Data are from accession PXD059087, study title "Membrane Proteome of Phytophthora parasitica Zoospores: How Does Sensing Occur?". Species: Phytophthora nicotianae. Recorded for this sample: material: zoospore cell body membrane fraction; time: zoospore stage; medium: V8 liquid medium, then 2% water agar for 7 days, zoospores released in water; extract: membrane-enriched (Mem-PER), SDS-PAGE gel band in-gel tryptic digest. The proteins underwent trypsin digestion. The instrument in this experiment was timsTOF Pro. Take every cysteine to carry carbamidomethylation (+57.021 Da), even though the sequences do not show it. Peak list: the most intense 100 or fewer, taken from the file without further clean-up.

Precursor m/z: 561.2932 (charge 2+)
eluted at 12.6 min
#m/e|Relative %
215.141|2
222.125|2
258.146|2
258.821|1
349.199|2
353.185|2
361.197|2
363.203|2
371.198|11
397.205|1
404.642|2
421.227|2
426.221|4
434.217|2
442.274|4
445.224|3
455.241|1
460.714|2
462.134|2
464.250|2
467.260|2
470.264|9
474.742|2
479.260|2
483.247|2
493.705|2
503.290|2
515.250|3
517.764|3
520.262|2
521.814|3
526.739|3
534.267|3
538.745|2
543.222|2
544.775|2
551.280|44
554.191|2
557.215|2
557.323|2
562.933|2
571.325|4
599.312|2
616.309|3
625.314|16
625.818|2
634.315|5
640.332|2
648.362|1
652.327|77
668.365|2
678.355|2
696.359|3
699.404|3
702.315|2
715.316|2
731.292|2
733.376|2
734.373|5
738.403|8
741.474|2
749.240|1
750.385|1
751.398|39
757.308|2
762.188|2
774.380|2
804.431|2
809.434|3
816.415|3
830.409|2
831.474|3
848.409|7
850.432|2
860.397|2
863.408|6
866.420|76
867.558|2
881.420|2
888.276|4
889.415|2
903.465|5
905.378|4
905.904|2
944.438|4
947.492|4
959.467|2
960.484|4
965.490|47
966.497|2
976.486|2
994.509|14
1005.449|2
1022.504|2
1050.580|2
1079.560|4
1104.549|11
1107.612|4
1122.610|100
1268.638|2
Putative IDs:
1) GVVDVTSTSTR (99%)
PTMs: none | Chemical formula: C45H80N14O19 | Calculated monoisotopic mass: 1120.5724 Da | Matched intensity: 51% | Backbone bonds with an ion: 7 of 10 | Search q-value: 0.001
Marked peaks: 363.203: y3 +STR, 464.250: y4 +T, 551.280: y5 +S, 652.327: y6 +T, 751.398: y7 +V, 866.420: y8 +D, 965.490: y9 +V, 483.247: y9^2, 371.198: b4, 470.264: b5 +V, 634.315: y6-H2O, 733.376: y7-H2O, 734.373: y7-NH3, 848.409: y8-H2O, 947.492: y9-H2O, 474.742: y9-NH3^2, 353.185: b4-H2O, 640.332: b7-H2O, 966.497: y9 isotope